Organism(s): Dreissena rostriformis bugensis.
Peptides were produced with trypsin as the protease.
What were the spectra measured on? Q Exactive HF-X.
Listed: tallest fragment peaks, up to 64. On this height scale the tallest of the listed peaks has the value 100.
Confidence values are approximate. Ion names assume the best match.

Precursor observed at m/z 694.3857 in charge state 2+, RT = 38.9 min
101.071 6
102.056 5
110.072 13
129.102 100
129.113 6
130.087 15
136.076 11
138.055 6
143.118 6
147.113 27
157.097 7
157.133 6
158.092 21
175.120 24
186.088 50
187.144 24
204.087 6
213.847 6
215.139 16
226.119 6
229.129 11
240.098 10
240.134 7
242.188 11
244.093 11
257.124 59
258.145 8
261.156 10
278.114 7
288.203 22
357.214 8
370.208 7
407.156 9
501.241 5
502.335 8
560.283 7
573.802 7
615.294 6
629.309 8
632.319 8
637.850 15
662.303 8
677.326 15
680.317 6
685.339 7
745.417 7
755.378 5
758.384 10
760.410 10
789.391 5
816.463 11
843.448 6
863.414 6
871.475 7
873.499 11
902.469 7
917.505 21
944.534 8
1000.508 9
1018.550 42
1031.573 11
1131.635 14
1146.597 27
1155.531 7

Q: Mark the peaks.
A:
ion	m/z
y1	147.113
y2	261.156
y4	502.335
y6	745.417
y7	816.463
y8	917.505
y9	1018.550
y10	1131.635
b2	186.088
b3	257.124
b4	370.208
y1-H2O	129.102
y1-NH3	130.087
y3-NH3	357.214
b3-NH3	240.098
a2	158.092
a3	229.129
Imm-E	102.056

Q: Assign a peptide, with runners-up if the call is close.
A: NAALTTANEKLNK
Confidence: high
Next best: none found